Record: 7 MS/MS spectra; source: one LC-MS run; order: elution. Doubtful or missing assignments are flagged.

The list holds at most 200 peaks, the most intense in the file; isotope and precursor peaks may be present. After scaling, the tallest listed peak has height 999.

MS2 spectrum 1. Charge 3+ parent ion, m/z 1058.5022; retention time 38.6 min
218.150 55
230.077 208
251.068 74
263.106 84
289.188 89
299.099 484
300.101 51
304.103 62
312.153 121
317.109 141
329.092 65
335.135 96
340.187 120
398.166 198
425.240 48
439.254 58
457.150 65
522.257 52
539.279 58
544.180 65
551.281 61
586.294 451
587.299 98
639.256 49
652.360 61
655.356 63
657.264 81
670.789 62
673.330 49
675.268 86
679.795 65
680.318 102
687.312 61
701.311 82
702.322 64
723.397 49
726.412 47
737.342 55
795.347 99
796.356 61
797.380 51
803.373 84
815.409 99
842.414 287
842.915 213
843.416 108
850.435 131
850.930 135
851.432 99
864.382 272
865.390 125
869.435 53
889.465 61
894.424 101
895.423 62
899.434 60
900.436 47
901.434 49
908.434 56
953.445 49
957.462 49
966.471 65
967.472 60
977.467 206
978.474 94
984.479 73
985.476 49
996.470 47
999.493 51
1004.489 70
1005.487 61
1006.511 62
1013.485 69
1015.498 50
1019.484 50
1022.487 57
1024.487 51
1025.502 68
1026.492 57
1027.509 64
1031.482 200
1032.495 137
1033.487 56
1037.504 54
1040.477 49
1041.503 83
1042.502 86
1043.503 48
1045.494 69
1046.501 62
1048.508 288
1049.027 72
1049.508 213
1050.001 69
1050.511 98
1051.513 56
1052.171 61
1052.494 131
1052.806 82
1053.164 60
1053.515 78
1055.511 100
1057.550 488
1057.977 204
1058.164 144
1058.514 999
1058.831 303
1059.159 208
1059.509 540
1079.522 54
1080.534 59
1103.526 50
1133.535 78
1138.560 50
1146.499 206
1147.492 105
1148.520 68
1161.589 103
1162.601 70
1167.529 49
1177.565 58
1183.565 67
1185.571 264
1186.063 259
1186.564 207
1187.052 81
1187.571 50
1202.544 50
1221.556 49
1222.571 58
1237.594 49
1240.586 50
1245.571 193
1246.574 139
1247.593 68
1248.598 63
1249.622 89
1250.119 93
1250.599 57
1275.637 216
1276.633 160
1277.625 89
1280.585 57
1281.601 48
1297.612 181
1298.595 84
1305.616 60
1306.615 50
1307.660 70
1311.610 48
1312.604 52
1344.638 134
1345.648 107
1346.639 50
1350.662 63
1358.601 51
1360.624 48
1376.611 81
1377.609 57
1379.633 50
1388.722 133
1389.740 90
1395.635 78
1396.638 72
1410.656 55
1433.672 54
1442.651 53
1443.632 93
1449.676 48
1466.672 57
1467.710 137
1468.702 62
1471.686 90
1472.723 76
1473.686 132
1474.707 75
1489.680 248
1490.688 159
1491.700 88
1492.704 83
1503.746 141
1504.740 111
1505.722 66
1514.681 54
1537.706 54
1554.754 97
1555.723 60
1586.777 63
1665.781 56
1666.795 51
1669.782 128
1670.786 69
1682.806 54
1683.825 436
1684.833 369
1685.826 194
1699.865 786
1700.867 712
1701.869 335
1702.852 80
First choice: EGC[+57.0215]QSLKPAAC[+57.0215]SSLPLEVVDHVDEFDAAK picked at isotope +1 (0.99)
Peak labels: y2 = 218.150, y3 = 289.188, b3-H2O = 329.092, PLE internal = 340.187, PLEV internal = 439.254, b4-H2O = 457.150, b5-H2O = 544.180, y5 = 551.281, b6-H2O = 657.264, b6 = 675.268, b13-H2O 2+ = 679.795, y6 = 680.318, y13 2+ = 737.342, y7 = 795.347, y7 isotope = 796.356, b7 = 803.373, y15 2+ = 842.414, y15 2+ isotope = 842.915, y15 2+ 2nd isotope = 843.416, y8 = 894.424, y8 isotope = 895.423, b9-H2O = 953.445, y18-NH3 2+ = 977.467, y9-H2O = 1013.485, b10-H2O = 1024.487, y9 = 1031.482, b10 = 1042.502, b10 isotope = 1043.503, parent-H2O 3+ = 1052.171, parent-NH3 3+ = 1052.494, parent 3+ = 1058.164, y10 = 1146.499, y10 isotope = 1147.492, y22 2+ = 1185.571, y22 2+ isotope = 1186.063, y22 2+ 2nd isotope = 1186.564, b11 = 1202.544, y11 = 1245.571, y11 isotope = 1246.574, y23 2+ = 1249.622, y23 2+ isotope = 1250.119, b24 2+ = 1311.610, y12 = 1344.638, y12 isotope = 1345.648, b13-H2O = 1358.601, b13 = 1376.611, b13 isotope = 1377.609, b26-H2O 2+ = 1433.672, b26 2+ = 1442.651, b14-H2O = 1471.686, y13 = 1473.686, b14 = 1489.680, b14 isotope = 1490.688, b14 2nd isotope = 1491.700, b14 3rd isotope = 1492.704, y14 = 1586.777, b16-NH3 = 1682.806, y15 = 1683.825, y15 isotope = 1684.833, y15 2nd isotope = 1685.826

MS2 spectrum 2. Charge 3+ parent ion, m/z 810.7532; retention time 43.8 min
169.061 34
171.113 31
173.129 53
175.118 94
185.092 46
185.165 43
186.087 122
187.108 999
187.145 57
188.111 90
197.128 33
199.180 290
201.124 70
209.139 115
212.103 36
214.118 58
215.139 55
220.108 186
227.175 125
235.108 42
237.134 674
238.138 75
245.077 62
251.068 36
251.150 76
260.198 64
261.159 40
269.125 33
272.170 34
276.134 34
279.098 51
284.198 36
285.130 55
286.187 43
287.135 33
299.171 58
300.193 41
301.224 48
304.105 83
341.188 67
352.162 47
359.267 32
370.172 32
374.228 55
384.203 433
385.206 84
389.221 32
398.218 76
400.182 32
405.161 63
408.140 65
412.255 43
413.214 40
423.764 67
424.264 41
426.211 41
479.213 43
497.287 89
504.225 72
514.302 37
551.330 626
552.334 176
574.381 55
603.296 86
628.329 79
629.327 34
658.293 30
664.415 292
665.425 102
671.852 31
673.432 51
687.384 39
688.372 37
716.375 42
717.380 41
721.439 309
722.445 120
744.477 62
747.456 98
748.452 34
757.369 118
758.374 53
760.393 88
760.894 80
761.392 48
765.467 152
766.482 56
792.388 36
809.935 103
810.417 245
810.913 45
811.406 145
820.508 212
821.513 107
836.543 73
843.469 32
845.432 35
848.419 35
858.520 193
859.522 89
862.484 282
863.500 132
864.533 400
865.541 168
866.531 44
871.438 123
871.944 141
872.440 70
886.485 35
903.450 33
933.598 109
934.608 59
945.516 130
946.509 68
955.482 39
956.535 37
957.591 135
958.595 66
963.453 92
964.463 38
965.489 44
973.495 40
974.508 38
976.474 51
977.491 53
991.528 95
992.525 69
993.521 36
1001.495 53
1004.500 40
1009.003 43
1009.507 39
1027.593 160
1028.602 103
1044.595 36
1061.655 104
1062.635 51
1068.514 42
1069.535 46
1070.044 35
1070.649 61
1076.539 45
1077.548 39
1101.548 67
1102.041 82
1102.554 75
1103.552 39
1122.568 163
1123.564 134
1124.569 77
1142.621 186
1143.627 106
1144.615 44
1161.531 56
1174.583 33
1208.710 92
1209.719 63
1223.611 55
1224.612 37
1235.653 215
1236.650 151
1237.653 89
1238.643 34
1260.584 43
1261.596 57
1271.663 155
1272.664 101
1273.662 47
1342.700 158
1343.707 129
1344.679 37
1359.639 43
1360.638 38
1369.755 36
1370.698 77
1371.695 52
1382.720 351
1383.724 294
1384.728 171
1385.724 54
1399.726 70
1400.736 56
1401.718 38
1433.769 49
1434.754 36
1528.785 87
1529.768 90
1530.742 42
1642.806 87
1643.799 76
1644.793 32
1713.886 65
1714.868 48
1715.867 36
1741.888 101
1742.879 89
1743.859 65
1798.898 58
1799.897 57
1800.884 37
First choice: LIGQSSDFFSEM[+15.9949]IVNAVTAVKR picked at isotope +2 (0.90)
Peak labels: y1 = 175.118, a2 = 199.180, b2 = 227.175, b3 = 284.198, y2-NH3 = 286.187, b4 = 412.255, y6 = 673.432, y7 = 744.477, b8 = 848.419, y8 = 858.520, y8 isotope = 859.522, y9 = 957.591, y9 isotope = 958.595, y17 2+ = 965.489, b9-H2O = 977.491, y18 2+ = 1009.003, y18 2+ isotope = 1009.507, y10 = 1070.649, y20 2+ = 1101.548, y20 2+ isotope = 1102.041, y13 = 1433.769

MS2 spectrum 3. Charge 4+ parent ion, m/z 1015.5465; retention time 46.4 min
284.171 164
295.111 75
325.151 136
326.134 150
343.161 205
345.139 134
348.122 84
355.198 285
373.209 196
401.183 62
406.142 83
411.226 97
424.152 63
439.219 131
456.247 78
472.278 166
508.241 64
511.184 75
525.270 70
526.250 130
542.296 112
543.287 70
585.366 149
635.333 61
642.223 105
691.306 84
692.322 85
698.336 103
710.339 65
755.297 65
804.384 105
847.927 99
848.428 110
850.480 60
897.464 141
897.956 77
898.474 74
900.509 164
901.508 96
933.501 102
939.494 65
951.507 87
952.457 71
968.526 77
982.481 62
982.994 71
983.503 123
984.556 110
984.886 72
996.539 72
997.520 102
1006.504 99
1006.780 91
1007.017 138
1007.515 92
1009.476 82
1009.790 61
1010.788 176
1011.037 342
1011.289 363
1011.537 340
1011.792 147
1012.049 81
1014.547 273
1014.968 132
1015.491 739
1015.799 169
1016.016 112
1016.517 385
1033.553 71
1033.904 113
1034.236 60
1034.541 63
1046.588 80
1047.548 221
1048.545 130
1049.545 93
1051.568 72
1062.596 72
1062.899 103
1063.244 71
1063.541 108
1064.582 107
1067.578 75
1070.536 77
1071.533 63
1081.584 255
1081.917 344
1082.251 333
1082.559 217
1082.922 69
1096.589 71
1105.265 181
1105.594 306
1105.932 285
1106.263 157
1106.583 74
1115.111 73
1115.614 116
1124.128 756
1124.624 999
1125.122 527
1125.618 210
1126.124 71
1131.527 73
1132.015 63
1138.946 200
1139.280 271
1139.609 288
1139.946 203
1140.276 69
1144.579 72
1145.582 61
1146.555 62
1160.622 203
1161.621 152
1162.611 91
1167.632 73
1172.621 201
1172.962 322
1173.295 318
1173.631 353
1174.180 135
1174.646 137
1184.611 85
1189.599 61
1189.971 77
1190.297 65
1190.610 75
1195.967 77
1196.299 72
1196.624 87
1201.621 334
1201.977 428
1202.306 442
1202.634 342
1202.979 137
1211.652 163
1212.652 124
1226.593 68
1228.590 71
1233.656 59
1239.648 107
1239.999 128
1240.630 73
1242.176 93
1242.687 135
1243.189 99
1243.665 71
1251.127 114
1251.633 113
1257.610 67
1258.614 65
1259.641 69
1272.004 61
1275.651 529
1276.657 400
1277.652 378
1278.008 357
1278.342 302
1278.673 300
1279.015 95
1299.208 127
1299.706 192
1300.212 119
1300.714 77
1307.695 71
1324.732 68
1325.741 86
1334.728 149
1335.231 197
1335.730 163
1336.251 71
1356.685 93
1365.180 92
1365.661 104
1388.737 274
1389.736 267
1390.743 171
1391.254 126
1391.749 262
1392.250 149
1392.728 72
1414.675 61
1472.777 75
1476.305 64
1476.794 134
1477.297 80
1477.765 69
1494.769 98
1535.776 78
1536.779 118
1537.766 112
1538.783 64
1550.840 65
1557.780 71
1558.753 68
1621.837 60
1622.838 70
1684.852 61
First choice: QVDLSTTAGSFGILANHVPTLATLRPGLLTVTDEEGVHK picked at isotope +1 (0.90)
Peak labels: y2 = 284.171, b3-H2O = 325.151, b3-NH3 = 326.134, b3 = 343.161, b4-NH3 = 439.219, b4 = 456.247, b5-H2O = 525.270, b5-NH3 = 526.250, y6 = 698.336, b17-H2O 2+ = 847.927, b17-H2O 2+ isotope = 848.428, b18-H2O 2+ = 897.464, y18 2+ = 968.526, y28 3+ = 984.556, y28 3+ isotope = 984.886, parent-H2O 4+ = 1010.788, parent-NH3 4+ = 1011.037, parent-NH3 4+ isotope = 1011.289, parent-NH3 4+ 2nd isotope = 1011.537, parent-NH3 4+ 3rd isotope = 1011.792, y29 3+ = 1033.553, y30 3+ = 1062.596, y31 3+ = 1081.584, y31 3+ isotope = 1081.917, y31 3+ 2nd isotope = 1082.251, y32 3+ = 1105.265, y32 3+ isotope = 1105.594, y32 3+ 2nd isotope = 1105.932, y32 3+ 3rd isotope = 1106.263, y21-H2O 2+ = 1115.111, y21-NH3 2+ = 1115.614, y21 2+ = 1124.128, y21 2+ isotope = 1124.624, y21 2+ 2nd isotope = 1125.122, y21 2+ 3rd isotope = 1125.618, y33 3+ = 1138.946, y33 3+ isotope = 1139.280, y33 3+ 2nd isotope = 1139.609, y33 3+ 3rd isotope = 1139.946, b12-H2O = 1146.555, y34 3+ = 1172.621, y34 3+ isotope = 1172.962, y34 3+ 2nd isotope = 1173.295, y34 3+ 3rd isotope = 1173.631, y35 3+ = 1201.621, y23-NH3 2+ = 1233.656, y23 2+ = 1242.176, y23 2+ isotope = 1242.687, y23 2+ 2nd isotope = 1243.189, b13-H2O = 1259.641, y24 2+ = 1299.208, y24 2+ isotope = 1299.706, y24 2+ 2nd isotope = 1300.212, y24 2+ 3rd isotope = 1300.714, y25-H2O 2+ = 1325.741, y25 2+ = 1334.728, y25 2+ isotope = 1335.231, y25 2+ 2nd isotope = 1335.730, y28 2+ = 1476.305, y14-H2O = 1476.794, y14-NH3 = 1477.765, y14 = 1494.769, b16-H2O = 1557.780, b16-NH3 = 1558.753

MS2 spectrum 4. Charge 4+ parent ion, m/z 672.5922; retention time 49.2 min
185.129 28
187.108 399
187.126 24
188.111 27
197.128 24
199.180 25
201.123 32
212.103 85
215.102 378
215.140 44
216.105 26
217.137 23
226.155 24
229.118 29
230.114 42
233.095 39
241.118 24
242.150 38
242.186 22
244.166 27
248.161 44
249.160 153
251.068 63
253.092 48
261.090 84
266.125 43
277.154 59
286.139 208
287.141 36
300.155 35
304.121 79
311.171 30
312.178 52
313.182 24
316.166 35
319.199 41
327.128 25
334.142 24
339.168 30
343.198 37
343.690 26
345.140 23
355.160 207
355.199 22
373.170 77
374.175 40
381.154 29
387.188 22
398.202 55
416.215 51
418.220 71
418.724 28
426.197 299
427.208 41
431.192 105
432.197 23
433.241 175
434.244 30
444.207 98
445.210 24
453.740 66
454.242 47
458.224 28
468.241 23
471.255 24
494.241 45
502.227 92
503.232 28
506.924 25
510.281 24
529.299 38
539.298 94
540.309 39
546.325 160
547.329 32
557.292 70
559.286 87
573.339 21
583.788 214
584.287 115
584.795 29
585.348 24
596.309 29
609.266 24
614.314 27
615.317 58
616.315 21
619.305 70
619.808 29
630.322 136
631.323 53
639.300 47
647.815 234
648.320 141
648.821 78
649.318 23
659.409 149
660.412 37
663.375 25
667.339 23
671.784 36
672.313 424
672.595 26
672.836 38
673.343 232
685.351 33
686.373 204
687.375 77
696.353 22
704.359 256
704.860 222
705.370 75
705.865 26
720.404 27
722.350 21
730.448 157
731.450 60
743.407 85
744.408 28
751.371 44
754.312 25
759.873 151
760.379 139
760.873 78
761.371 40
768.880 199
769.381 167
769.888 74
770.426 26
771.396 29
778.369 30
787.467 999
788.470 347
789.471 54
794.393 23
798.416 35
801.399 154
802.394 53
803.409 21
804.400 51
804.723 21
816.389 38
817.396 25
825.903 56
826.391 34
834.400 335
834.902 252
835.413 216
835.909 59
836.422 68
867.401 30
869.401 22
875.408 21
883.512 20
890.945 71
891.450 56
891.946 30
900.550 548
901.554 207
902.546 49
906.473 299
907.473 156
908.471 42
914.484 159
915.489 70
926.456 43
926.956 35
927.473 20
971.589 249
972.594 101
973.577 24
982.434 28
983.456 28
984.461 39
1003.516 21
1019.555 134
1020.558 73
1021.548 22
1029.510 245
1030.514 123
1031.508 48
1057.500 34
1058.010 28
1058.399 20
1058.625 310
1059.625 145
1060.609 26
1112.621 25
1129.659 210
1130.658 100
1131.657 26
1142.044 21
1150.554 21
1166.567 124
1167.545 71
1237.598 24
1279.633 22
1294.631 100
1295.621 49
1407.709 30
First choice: YLKPAFDALM[+15.9949]RIGGYDLGFLDHR picked at isotope +3 (0.45)
Peak labels: a2 = 249.160, b2 = 277.154, y2 = 312.178, y2 isotope = 313.182, y10 3+ = 398.202, b7 2+ = 418.220, b7 2+ isotope = 418.724, y3 = 427.208, b8 2+ = 453.740, b8 2+ isotope = 454.242, y13 3+ = 506.924, b9 2+ = 510.281, b5 = 573.339, parent-H2O 4+ = 667.339, b6 = 720.404, y13-NH3 2+ = 751.371, y21 3+ = 803.409, b8 = 906.473, b8 isotope = 907.473, b8 2nd isotope = 908.471, b9 = 1019.555, b9 isotope = 1020.558

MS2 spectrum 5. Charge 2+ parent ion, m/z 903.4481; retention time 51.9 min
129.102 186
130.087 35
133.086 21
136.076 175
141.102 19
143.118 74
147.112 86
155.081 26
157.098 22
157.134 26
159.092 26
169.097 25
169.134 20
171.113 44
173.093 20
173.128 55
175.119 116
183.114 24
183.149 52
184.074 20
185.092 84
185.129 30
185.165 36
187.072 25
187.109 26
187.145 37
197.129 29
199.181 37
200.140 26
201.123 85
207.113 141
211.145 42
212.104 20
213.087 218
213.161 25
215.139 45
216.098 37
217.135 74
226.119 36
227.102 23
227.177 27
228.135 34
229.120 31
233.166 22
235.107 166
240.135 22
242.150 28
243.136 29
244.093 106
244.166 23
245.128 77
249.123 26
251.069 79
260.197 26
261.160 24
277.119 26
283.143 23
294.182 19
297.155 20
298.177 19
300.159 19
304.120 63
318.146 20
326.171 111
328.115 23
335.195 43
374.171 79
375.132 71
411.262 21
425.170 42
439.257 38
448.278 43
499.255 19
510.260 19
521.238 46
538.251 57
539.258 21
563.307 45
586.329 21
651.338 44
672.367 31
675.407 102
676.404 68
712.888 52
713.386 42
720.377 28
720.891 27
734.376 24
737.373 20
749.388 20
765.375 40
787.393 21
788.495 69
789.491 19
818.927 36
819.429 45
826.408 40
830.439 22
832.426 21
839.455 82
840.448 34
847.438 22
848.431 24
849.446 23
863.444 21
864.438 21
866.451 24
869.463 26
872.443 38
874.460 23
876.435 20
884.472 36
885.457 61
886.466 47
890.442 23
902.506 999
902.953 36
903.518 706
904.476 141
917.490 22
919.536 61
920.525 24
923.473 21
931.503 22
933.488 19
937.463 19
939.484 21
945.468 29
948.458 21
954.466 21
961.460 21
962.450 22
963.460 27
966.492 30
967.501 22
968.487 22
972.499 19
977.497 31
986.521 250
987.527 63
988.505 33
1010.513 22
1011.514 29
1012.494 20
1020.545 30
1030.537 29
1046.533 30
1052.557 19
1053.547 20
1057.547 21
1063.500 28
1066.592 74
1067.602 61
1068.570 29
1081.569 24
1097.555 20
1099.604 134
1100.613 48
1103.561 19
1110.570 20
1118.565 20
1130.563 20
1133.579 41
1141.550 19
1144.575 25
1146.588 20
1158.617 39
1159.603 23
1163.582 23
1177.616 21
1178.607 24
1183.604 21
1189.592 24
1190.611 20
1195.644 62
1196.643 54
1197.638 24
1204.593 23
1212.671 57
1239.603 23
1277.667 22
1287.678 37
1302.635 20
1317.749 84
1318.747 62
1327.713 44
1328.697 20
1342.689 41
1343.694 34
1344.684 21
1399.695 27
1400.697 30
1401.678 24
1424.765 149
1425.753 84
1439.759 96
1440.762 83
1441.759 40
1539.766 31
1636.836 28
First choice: AYMPFEFMLGTGTVIK picked at isotope +1 (0.90)
Peak labels: y1-H2O = 129.102, y1-NH3 = 130.087, immonium Y = 136.076, y1 = 147.112, a2 = 207.113, GTG internal = 216.098, b2 = 235.107, y2 = 260.197, PFE internal = 374.171, PFEF internal = 521.238, y7 = 675.407, y7 isotope = 676.404, y13 2+ = 720.377, y8 = 788.495, y8 isotope = 789.491, parent 2+ = 902.953, y9 = 919.536, y10 = 1066.592, y10 isotope = 1067.602, y11-H2O = 1177.616, y11-NH3 = 1178.607, y11 = 1195.644, y11 isotope = 1196.643, y11 2nd isotope = 1197.638, y12 = 1342.689, y12 isotope = 1343.694, y13 = 1439.759, y13 isotope = 1440.762, y13 2nd isotope = 1441.759

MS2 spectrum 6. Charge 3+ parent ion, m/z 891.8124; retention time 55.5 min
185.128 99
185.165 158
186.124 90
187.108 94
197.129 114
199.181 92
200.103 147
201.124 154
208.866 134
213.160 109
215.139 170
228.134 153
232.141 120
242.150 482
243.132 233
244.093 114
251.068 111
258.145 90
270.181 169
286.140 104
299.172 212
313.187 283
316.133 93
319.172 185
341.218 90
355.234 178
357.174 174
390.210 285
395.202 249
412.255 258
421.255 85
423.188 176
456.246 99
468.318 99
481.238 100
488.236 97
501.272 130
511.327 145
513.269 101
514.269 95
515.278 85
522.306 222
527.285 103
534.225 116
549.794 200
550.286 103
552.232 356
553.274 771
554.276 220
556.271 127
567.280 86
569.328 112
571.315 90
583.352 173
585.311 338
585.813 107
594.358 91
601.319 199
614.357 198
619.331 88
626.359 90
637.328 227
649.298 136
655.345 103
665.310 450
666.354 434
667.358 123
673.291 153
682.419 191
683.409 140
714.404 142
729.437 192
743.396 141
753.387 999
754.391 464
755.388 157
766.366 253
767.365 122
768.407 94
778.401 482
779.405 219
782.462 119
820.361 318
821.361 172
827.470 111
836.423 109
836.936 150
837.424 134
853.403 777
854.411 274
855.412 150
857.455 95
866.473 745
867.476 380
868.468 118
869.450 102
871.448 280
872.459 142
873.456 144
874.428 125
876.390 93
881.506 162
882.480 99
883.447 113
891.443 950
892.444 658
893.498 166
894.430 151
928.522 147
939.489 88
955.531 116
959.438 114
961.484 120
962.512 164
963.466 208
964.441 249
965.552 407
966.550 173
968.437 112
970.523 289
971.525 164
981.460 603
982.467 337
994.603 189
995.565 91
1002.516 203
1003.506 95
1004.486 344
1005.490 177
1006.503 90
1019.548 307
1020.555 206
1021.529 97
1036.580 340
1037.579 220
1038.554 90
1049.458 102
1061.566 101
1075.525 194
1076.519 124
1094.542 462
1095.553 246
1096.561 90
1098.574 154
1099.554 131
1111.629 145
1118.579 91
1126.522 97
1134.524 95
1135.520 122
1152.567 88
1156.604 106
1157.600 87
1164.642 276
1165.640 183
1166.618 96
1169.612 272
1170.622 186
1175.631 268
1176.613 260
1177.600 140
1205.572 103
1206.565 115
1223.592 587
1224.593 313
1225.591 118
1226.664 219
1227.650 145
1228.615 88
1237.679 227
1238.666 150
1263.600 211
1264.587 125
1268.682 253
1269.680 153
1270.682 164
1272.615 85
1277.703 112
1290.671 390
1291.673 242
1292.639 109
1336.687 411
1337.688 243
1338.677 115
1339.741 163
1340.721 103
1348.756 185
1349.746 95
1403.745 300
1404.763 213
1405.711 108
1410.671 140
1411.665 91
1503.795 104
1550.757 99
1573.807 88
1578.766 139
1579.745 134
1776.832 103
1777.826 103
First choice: VAALLDVAQLQDVIEIQSEDTFVR picked at isotope +1 (0.98)
Peak labels: b3 = 242.150, DVA internal = 286.140, VAQ internal = 299.172, AQL internal = 313.187, y5 2+ = 319.172, b4 = 355.234, LQD internal = 357.174, VAQL internal = 412.255, y3 = 421.255, LQDV internal = 456.246, b5 = 468.318, y4 = 522.306, b6 = 583.352, y5-H2O = 619.331, y5 = 637.328, b7 = 682.419, y6 = 766.366, y6 isotope = 767.365, y7 = 853.403, y7 isotope = 854.411, y7 2nd isotope = 855.412, b9 = 881.506, y8-H2O = 963.466, y8-NH3 = 964.441, y8 = 981.460, y8 isotope = 982.467, b10 = 994.603, y9 = 1094.542, y9 isotope = 1095.553, y9 2nd isotope = 1096.561, y10-H2O = 1205.572, y10-NH3 = 1206.565, y10 = 1223.592, y10 isotope = 1224.593, y10 2nd isotope = 1225.591, b12 = 1237.679, y11 = 1336.687, y11 isotope = 1337.688, y13 = 1550.757

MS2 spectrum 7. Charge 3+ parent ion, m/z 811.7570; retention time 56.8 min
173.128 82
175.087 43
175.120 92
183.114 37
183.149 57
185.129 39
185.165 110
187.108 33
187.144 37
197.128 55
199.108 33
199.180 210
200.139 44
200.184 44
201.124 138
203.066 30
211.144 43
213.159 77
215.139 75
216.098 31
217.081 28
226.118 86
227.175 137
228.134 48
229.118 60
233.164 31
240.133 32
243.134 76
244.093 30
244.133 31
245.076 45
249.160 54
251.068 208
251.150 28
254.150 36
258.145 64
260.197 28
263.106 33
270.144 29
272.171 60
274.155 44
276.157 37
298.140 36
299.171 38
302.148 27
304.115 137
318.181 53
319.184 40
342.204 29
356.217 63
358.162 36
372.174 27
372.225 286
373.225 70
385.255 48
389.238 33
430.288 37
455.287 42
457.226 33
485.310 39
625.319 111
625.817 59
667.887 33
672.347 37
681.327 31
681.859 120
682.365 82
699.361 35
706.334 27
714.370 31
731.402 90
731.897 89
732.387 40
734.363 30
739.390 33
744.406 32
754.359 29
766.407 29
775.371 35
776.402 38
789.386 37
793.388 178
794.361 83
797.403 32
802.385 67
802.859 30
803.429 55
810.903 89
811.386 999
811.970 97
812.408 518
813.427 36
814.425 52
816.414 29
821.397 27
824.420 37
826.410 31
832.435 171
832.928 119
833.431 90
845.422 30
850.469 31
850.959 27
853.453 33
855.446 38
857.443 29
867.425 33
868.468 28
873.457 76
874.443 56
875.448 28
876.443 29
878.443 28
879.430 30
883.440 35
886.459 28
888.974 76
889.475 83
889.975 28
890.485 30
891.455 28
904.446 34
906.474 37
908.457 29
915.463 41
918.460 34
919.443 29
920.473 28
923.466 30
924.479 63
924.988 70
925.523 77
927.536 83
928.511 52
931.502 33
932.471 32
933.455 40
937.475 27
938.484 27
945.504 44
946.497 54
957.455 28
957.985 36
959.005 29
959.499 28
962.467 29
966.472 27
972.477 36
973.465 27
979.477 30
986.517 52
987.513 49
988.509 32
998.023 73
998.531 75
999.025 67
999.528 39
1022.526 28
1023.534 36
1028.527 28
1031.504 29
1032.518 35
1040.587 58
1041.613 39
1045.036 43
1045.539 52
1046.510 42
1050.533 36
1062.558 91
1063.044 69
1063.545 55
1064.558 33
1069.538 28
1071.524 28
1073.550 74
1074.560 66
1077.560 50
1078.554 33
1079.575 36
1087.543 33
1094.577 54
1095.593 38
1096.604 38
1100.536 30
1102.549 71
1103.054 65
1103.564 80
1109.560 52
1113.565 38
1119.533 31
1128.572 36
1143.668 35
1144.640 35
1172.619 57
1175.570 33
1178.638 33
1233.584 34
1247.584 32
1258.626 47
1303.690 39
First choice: ILEIVDELDSMVSIEC[+57.0215]VIPQK picked at isotope +3 (0.98)
Peak labels: a2 = 199.180, a2 isotope = 200.184, b2 = 227.175, y2-NH3 = 258.145, EIV internal = 342.204, b3 = 356.217, DEL internal = 358.162, y3 = 372.225, y3 isotope = 373.225, LEIV internal = 455.287, y4 = 485.310, y6 = 744.406, y7-H2O = 855.446, y7 = 873.457, y15 2+ = 874.443, b8 = 925.523, y17-H2O 2+ = 972.477, y8 = 986.517, y8 isotope = 987.513, y8 2nd isotope = 988.509, b9-H2O = 1022.526, b9-H2O isotope = 1023.534, y9 = 1073.550, y9 isotope = 1074.560, y19 2+ = 1102.549, y19 2+ isotope = 1103.054, y19 2+ 2nd isotope = 1103.564, b10-H2O = 1109.560, y10 = 1172.619, b11 = 1258.626, y11 = 1303.690

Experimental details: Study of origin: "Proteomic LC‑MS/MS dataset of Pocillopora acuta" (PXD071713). The sample derives from Pocillopora acuta. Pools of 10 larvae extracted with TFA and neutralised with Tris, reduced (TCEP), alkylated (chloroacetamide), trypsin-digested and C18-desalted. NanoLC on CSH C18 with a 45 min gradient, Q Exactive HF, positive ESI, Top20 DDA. Experimental condition: material: whole larvae (pool of 10); time: planula larva. Enzymatic digestion was performed using trypsin. Tandem mass spectra were obtained on Q Exactive HF by means of HCD fragmentation.